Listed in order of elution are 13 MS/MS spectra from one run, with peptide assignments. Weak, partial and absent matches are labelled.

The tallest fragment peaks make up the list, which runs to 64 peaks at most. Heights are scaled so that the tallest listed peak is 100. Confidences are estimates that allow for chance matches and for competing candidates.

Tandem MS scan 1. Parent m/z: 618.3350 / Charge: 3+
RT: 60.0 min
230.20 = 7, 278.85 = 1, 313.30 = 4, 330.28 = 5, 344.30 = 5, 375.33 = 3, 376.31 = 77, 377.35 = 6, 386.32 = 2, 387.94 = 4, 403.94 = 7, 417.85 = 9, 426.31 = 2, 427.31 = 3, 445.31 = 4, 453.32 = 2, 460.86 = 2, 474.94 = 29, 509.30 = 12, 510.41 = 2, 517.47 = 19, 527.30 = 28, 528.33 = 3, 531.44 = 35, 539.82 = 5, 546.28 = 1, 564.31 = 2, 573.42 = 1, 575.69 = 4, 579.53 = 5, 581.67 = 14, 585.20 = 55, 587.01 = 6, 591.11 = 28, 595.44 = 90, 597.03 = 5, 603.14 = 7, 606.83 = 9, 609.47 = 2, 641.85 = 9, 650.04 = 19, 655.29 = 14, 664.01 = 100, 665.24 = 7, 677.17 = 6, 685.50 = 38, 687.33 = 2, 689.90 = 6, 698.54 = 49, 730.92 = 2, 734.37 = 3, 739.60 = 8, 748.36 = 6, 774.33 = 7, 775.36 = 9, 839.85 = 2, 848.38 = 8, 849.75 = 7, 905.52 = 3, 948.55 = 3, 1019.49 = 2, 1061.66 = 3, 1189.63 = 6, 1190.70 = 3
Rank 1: [TMT6plex]-RLGMFNIQHC[Trioxidation]K[TMT6plex]
Posterior probability: 90%
Lower-ranked matches: -
Calculated monoisotopic mass: 1851.9853 Da | Species: Homo sapiens | Observed mass: 1851.983 Da
Annotated peaks: [(344.30, "b4(2+)"), (376.31, "y1"), (377.35, "y1 isotope"), (386.32, "b1"), (417.85, "b5(2+)"), (474.94, "b6(2+)"), (509.30, "y2-H2O"), (510.41, "y2-H2O isotope"), (527.30, "y2"), (531.44, "b7(2+)"), (595.44, "b8(2+)"), (655.29, "b9-H2O(2+) or b9-NH3(2+)"), (664.01, "b9(2+)"), (687.33, "b4"), (734.37, "y10(2+)"), (739.60, "b10(2+)"), (774.33, "y4-H2O"), (775.36, "y4-NH3"), (905.52, "y5"), (948.55, "b6"), (1019.49, "y6"), (1061.66, "b7"), (1189.63, "b8"), (1190.70, "b8 isotope")]

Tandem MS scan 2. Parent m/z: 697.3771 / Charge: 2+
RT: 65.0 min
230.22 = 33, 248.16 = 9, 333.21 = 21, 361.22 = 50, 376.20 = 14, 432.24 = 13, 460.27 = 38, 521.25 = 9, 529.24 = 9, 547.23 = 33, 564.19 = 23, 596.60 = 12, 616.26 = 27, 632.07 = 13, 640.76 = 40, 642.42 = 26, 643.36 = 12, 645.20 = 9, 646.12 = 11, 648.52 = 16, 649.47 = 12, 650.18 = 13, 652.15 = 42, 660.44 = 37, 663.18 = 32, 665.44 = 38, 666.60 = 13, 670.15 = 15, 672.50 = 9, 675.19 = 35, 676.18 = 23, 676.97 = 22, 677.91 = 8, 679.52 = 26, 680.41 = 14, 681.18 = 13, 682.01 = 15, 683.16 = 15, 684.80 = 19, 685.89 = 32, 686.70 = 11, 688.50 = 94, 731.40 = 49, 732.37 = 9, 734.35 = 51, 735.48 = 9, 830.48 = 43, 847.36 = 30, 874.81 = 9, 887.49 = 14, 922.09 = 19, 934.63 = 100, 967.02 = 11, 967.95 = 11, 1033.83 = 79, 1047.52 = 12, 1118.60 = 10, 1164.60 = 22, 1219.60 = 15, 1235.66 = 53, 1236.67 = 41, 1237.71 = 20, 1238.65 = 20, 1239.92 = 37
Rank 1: [TMT6plex]-MVSIAVGC[Carbamidomethyl]ATR
Posterior probability: 99%
Lower-ranked matches: -
Calculated monoisotopic mass: 1392.7420 Da | Species: Homo sapiens | Observed mass: 1392.740 Da | Peptide ends: one end was not made by the enzyme
Annotated peaks: [(333.21, "a1"), (361.22, "b1"), (432.24, "a2"), (460.27, "b2"), (529.24, "b3-H2O"), (547.23, "b3"), (564.19, "y5"), (642.42, "b4-H2O"), (643.36, "b4-H2O isotope"), (660.44, "b4"), (663.18, "y6"), (688.50, "parent-H2O(2+)"), (731.40, "b5"), (732.37, "b5 isotope"), (734.35, "y7"), (735.48, "y7 isotope"), (830.48, "b6"), (847.36, "y8"), (887.49, "b7"), (934.63, "y9"), (1047.52, "b8"), (1118.60, "b9"), (1219.60, "b10")]

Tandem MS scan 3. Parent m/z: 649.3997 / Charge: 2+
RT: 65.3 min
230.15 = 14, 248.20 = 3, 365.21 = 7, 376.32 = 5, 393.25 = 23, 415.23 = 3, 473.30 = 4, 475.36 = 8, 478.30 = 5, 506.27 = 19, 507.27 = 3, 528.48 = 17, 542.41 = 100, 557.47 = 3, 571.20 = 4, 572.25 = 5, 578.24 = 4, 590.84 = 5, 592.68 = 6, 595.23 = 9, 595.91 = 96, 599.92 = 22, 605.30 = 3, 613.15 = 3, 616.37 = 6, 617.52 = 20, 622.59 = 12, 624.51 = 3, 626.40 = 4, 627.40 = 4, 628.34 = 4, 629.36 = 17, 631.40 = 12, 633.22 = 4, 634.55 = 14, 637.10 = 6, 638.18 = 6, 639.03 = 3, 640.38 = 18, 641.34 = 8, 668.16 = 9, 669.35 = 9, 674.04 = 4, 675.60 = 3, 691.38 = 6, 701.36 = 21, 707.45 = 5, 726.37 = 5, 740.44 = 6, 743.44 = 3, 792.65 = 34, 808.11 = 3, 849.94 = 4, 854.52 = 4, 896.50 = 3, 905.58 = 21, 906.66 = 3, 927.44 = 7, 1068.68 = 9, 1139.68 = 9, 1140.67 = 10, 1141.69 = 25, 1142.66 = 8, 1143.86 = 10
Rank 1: [TMT6plex]-YIYGK[TMT6plex]PV
Posterior probability: 99%
Lower-ranked matches: -
Calculated monoisotopic mass: 1296.7848 Da | Observed mass: 1296.785 Da | Peptide ends: one end was not made by the enzyme
Annotated peaks: [(365.21, "a1"), (393.25, "b1"), (478.30, "a2"), (506.27, "b2"), (507.27, "b2 isotope"), (542.41, "b5(2+)"), (572.25, "y3"), (629.36, "y4"), (640.38, "parent-H2O(2+)"), (669.35, "b3"), (726.37, "b4"), (792.65, "y5"), (905.58, "y6"), (906.66, "y6 isotope")]

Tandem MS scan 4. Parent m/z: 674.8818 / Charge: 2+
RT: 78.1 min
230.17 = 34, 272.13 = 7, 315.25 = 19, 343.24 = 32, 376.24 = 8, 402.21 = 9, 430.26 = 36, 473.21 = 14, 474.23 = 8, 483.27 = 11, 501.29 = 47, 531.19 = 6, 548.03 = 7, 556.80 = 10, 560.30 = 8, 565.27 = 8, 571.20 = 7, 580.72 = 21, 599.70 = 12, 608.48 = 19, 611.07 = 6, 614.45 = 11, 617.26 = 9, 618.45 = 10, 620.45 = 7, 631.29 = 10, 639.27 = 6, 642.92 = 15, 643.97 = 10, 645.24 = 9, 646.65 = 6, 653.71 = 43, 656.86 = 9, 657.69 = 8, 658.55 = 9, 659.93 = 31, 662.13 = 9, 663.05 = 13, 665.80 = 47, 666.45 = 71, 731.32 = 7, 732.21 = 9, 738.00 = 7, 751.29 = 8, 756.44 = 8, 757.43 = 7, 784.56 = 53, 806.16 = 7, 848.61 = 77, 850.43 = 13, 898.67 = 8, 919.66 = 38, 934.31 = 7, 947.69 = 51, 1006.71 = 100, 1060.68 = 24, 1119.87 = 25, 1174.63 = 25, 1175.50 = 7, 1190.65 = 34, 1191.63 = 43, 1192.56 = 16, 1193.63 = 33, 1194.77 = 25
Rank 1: [TMT6plex]-LSAPWYLNR
Posterior probability: 99%
Lower-ranked matches: -
Calculated monoisotopic mass: 1347.7502 Da | Species: Homo sapiens | Observed mass: 1347.749 Da | Peptide ends: one end was not made by the enzyme
Annotated peaks: [(272.13, "y2-NH3"), (315.25, "a1"), (343.24, "b1"), (376.24, "y5(2+)"), (402.21, "y3"), (430.26, "b2"), (473.21, "a3"), (483.27, "b3-H2O"), (501.29, "b3"), (565.27, "y4"), (665.80, "parent-H2O(2+)"), (751.29, "y5"), (756.44, "a5"), (784.56, "b5"), (848.61, "y6"), (919.66, "y7"), (947.69, "b6"), (1006.71, "y8"), (1060.68, "b7"), (1174.63, "b8"), (1175.50, "b8 isotope")]

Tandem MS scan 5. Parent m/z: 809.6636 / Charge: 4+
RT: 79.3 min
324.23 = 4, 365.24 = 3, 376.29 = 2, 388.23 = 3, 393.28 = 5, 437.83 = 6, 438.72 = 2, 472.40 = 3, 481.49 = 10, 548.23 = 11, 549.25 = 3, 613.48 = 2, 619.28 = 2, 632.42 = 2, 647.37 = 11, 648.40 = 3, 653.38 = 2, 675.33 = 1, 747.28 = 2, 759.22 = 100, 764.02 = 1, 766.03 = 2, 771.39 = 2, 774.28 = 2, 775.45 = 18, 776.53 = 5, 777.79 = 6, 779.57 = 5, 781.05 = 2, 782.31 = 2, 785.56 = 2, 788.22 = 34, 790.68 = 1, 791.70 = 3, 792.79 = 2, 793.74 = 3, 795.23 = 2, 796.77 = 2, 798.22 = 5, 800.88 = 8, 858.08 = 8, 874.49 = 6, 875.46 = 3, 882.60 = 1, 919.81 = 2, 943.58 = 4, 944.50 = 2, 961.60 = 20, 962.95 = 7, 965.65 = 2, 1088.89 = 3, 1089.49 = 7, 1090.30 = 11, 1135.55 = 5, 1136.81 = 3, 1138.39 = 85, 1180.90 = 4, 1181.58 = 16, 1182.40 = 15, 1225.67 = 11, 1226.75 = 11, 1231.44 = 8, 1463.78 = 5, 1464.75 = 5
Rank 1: [TMT6plex]-GFGGVQVSPPNENVAIHNPFRPW[Oxidation]WER
Posterior probability: 20%
Lower-ranked matches: [TMT6plex]-GFGGVQVSPPNENVAIHNPFRPWW[Oxidation]ER, 15%; other, 65%
Observed mass: 3234.625 Da
Annotated peaks for the first candidate: [(481.49, "b8(2+)"), (548.23, "b4"), (549.25, "b4 isotope"), (647.37, "b5"), (648.40, "b5 isotope"), (759.22, "y18(3+)"), (775.45, "b6"), (776.53, "b6 isotope"), (788.22, "y19(3+)"), (874.49, "b7"), (875.46, "b7 isotope"), (943.58, "b8-H2O"), (944.50, "b8-H2O isotope"), (961.60, "b8"), (1089.49, "y17(2+)"), (1138.39, "y18(2+)"), (1181.58, "y19(2+)")]

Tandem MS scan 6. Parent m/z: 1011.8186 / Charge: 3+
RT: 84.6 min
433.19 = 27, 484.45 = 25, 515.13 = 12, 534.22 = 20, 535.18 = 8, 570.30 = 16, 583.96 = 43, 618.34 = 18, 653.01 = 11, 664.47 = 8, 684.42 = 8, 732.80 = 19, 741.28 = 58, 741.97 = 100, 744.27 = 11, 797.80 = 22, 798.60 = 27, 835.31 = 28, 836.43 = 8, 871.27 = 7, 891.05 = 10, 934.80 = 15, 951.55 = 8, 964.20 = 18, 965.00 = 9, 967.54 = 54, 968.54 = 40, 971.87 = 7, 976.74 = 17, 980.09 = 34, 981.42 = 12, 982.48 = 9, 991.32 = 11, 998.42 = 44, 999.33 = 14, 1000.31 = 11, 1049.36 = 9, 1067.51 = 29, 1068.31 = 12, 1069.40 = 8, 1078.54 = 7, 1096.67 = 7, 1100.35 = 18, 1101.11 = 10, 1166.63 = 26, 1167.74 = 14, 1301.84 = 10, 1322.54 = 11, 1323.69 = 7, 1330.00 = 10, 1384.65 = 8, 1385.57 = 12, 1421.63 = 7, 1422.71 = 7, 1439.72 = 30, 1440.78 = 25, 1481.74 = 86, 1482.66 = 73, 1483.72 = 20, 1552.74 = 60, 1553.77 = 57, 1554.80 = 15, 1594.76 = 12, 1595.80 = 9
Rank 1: [TMT6plex]-DLC[Carbamidomethyl]GC[Carbamidomethyl]YS[Dehydrated]VSSVLPGC[Carbamidomethyl]AEPWNHGK[TMT6plex]
Posterior probability: 85%
Lower-ranked matches: other, 15%
Calculated monoisotopic mass: 3032.4349 Da | Species: Homo sapiens | Observed mass: 3032.434 Da
Annotated peaks: [(433.19, "y2"), (484.45, "y6(2+)"), (570.30, "y3"), (583.96, "b8(2+)"), (618.34, "b3"), (664.47, "y9(2+)"), (684.42, "y4"), (741.28, "y11(2+)"), (797.80, "y12(2+)"), (835.31, "b5"), (836.43, "b5 isotope"), (891.05, "y14(2+)"), (934.80, "y15(2+)"), (967.54, "y6"), (968.54, "y6 isotope"), (998.42, "b6"), (999.33, "b6 isotope"), (1049.36, "b7-H2O"), (1067.51, "b7"), (1078.54, "y7-H2O"), (1096.67, "y7"), (1100.35, "y18(2+)"), (1166.63, "b8 or b19-H2O(2+)"), (1322.54, "b10-H2O"), (1323.69, "b10-H2O isotope"), (1330.00, "b22(2+)"), (1384.65, "y10"), (1421.63, "b11-H2O"), (1422.71, "b11-H2O isotope"), (1439.72, "b11"), (1440.78, "b11 isotope"), (1481.74, "y11"), (1482.66, "y11 isotope"), (1552.74, "b12"), (1553.77, "b12 isotope"), (1594.76, "y12"), (1595.80, "y12 isotope")]

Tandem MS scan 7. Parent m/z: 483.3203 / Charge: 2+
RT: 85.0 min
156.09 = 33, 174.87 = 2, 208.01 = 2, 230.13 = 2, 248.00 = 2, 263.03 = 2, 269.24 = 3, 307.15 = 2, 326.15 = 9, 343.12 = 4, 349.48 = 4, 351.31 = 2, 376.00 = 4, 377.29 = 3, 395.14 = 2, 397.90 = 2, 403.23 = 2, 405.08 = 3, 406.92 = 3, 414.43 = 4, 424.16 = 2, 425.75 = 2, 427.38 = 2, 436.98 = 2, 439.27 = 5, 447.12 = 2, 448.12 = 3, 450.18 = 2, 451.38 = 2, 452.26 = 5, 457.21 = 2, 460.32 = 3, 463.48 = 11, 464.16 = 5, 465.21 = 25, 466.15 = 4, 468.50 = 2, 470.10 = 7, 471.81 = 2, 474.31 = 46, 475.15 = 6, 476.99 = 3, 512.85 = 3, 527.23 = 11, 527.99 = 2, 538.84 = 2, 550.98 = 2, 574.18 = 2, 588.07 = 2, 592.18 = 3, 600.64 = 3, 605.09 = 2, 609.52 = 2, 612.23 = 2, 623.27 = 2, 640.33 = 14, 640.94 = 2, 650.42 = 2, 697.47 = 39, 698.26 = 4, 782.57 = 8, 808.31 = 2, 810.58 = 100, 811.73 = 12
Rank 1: [TMT6plex]-LAILGIH
Posterior probability: 99%
Lower-ranked matches: -
Calculated monoisotopic mass: 964.6272 Da | Species: Homo sapiens | Observed mass: 964.626 Da | Peptide ends: one end was not made by the enzyme
Annotated peaks: [(156.09, "y1"), (269.24, "y2"), (326.15, "y3"), (343.12, "b1"), (414.43, "b2"), (439.27, "y4"), (474.31, "parent-H2O(2+)"), (527.23, "b3"), (640.33, "b4"), (697.47, "b5"), (782.57, "a6"), (810.58, "b6"), (811.73, "b6 isotope")]

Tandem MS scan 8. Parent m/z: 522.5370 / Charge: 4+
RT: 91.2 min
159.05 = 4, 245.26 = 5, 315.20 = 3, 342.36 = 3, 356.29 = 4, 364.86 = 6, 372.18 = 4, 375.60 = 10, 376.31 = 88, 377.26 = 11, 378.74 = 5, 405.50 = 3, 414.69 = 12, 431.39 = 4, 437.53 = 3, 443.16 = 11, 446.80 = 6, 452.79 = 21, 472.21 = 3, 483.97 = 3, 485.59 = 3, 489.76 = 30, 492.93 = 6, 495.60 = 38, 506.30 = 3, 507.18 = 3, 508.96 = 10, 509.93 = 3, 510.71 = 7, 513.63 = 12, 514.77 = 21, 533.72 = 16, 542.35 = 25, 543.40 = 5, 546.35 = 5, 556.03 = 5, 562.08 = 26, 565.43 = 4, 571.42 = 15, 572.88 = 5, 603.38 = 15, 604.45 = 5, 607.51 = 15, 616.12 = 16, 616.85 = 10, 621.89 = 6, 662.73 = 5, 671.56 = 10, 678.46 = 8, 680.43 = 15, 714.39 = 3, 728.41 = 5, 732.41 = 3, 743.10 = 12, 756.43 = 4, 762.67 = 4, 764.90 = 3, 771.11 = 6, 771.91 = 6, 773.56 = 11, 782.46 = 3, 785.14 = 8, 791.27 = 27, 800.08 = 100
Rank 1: [TMT6plex]-IAQWQSFQLEGGLK[TMT6plex] and an aluminium ion in place of three protons (+23.958 Da), position not fixed by the fragments
Posterior probability: 90%
Lower-ranked matches: -
Species: Homo sapiens | Observed mass: 2086.119 Da
Annotated peaks: [(159.05, "imm W"), (315.20, "a1"), (376.31, "y1"), (377.26, "y1 isotope"), (542.35, "b3"), (543.40, "b3 isotope"), (546.35, "y3"), (572.88, "y8(2+)"), (603.38, "y4"), (604.45, "y4 isotope"), (607.51, "y9-H2O(2+)"), (671.56, "y10-H2O(2+)"), (680.43, "y10(2+)"), (728.41, "b4"), (743.10, "b10(2+)"), (756.43, "y5"), (773.56, "y11(2+)"), (800.08, "b12(2+)")]

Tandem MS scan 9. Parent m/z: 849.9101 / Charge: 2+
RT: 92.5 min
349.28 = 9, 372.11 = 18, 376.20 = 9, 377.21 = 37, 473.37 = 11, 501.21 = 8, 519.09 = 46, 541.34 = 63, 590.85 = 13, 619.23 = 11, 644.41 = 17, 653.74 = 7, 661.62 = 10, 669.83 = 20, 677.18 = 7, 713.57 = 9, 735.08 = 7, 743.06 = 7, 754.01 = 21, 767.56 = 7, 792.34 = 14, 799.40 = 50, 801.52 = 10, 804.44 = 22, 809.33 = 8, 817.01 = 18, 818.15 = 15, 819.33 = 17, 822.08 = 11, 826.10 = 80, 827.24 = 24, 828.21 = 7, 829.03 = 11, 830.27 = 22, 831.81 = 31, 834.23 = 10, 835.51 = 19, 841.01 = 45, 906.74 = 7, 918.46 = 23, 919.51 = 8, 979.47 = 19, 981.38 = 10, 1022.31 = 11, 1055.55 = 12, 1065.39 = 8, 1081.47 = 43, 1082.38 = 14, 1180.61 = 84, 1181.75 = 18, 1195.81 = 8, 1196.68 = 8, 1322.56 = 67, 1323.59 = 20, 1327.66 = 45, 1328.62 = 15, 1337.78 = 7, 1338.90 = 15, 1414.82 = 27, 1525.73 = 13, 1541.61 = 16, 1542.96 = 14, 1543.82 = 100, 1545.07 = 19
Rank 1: [TMT6plex]-FPGLC[Carbamidomethyl]NYVFSEH
Posterior probability: 99%
Lower-ranked matches: -
Calculated monoisotopic mass: 1697.8075 Da | Observed mass: 1697.806 Da | Peptide ends: one end was not made by the enzyme
Annotated peaks: [(349.28, "a1"), (372.11, "y3"), (377.21, "b1"), (501.21, "y4-H2O"), (519.09, "y4"), (644.41, "b4"), (804.44, "b5"), (841.01, "parent-H2O(2+)"), (918.46, "b6"), (919.51, "b6 isotope"), (1055.55, "y8"), (1081.47, "b7"), (1082.38, "b7 isotope"), (1180.61, "b8"), (1181.75, "b8 isotope"), (1322.56, "y11"), (1323.59, "y11 isotope"), (1327.66, "b9"), (1328.62, "b9 isotope"), (1414.82, "b10"), (1525.73, "b11-H2O"), (1543.82, "b11")]

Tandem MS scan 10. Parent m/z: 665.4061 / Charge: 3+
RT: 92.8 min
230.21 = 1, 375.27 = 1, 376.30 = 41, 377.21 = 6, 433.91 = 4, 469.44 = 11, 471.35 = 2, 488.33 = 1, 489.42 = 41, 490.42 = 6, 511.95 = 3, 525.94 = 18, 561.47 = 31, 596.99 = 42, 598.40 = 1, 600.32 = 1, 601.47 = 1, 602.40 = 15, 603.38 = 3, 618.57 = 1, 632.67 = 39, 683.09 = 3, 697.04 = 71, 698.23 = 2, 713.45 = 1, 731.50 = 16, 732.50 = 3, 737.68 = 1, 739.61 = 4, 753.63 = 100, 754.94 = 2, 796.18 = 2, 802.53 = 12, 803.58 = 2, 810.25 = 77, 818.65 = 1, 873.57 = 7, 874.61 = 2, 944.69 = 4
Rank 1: [TMT6plex]-GVTLHEALAAAELLK[TMT6plex]
Posterior probability: 99%
Lower-ranked matches: -
Calculated monoisotopic mass: 1993.1978 Da | Species: Homo sapiens | Observed mass: 1993.196 Da | Peptide ends: one end was not made by the enzyme
Annotated peaks: [(376.30, "y1"), (377.21, "y1 isotope"), (433.91, "b6(2+)"), (469.44, "b7(2+)"), (489.42, "y2"), (490.42, "y2 isotope"), (525.94, "b8(2+)"), (561.47, "b9(2+)"), (596.99, "b10(2+)"), (602.40, "y3"), (603.38, "y3 isotope"), (632.67, "b11(2+)"), (697.04, "b12(2+)"), (731.50, "y4"), (732.50, "y4 isotope"), (753.63, "b13(2+)"), (754.94, "y12(2+)"), (796.18, "y13-H2O(2+)"), (802.53, "y5"), (803.58, "y5 isotope"), (810.25, "b14(2+)"), (873.57, "y6"), (874.61, "y6 isotope"), (944.69, "y7")]

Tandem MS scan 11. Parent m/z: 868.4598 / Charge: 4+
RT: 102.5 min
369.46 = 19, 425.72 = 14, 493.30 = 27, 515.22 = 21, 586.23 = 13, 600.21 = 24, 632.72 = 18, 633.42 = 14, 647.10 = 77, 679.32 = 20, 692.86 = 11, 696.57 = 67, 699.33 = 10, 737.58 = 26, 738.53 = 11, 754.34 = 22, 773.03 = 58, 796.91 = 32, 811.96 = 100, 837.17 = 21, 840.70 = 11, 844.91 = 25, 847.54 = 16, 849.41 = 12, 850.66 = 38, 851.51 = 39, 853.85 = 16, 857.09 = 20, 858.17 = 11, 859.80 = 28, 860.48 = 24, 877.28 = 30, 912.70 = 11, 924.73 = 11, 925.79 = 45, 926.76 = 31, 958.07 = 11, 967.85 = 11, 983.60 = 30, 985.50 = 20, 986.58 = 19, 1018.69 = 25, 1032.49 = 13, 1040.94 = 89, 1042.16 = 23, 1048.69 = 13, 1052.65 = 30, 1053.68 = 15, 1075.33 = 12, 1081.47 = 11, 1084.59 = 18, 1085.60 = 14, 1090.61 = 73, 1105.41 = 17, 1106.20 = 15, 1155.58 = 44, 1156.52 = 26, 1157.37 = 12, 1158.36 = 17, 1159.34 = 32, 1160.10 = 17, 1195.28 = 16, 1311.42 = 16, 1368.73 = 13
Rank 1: [TMT6plex]-VADALTNAVAHVDDMPNALSALSDLHAH[Oxidation]K[TMT6plex]
Posterior probability: 65%
Lower-ranked matches: [TMT6plex]-VADALTNAVAHVDDMPNALSALSDLH[Oxidation]AHK[TMT6plex], 10%; other, 25%
Observed mass: 3469.810 Da
Annotated peaks for the first candidate: [(369.46, "y4(2+)"), (515.22, "b3"), (586.23, "b4"), (647.10, "b11(2+)"), (696.57, "b12(2+)"), (699.33, "b5"), (737.58, "y4"), (738.53, "y4 isotope"), (773.03, "y19(3+)"), (850.66, "y5"), (877.28, "b15(2+)"), (925.79, "y15(2+) or b16(2+)"), (958.07, "b26(3+)"), (985.50, "b8"), (1040.94, "y17(2+)"), (1052.65, "y7"), (1053.68, "y7 isotope"), (1084.59, "b9"), (1085.60, "b9 isotope"), (1155.58, "b10"), (1156.52, "b10 isotope"), (1311.42, "b24(2+)")]

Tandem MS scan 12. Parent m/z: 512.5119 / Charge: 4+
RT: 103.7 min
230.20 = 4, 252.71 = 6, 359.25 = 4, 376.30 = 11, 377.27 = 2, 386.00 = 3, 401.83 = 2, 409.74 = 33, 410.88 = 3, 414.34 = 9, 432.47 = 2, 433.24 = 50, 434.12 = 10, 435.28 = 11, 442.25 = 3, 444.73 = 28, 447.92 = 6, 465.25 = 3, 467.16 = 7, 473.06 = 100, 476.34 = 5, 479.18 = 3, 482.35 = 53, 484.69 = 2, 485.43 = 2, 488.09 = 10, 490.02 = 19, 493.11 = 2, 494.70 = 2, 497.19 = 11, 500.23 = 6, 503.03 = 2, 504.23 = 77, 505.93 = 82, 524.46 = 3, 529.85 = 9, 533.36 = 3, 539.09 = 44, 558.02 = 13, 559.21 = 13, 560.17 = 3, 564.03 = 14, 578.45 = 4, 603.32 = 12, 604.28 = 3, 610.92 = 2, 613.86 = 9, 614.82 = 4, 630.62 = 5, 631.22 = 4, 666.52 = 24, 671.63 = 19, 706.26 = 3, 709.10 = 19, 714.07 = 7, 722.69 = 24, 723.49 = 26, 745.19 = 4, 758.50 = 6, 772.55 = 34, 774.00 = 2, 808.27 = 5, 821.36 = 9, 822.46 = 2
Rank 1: not identified
Observed mass: 2046.018 Da

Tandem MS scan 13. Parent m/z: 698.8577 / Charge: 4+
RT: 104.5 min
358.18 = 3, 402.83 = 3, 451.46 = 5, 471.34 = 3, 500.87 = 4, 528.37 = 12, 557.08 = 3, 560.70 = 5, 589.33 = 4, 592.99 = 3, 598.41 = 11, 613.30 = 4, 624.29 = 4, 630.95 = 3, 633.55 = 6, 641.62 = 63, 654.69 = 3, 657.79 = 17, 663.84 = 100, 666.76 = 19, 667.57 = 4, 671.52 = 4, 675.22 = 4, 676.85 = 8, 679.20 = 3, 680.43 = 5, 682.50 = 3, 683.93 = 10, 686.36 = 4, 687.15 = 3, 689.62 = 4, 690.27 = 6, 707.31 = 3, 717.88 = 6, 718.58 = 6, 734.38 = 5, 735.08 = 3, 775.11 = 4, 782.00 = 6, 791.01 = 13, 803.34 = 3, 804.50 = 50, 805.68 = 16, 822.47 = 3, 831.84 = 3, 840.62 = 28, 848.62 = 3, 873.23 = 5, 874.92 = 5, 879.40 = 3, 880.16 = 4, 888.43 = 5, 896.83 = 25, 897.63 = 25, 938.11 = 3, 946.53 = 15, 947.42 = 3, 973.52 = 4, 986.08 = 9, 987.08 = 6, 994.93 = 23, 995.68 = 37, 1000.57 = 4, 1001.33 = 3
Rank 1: none found
Observed mass: 2791.402 Da

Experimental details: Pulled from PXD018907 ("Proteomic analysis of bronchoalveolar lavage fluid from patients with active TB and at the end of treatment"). The sample was taken from Homo sapiens. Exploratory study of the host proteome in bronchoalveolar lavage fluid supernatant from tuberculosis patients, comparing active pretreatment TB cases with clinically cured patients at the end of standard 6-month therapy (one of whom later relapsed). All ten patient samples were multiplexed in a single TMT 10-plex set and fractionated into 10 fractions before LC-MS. Sample conditions: material: bronchoalveolar lavage fluid supernatant; mixed groups: active TB pretreatment and end of treatment in one TMT set; extract: albumin and IgG depleted, C18 StageTip fractionated peptides; fraction: fraction 8. Digest: trypsin. Instrument used: Orbitrap Fusion Lumos. Fragmentation used: CID. Fragments were measured at unit resolution, so match them within 0.5 m/z.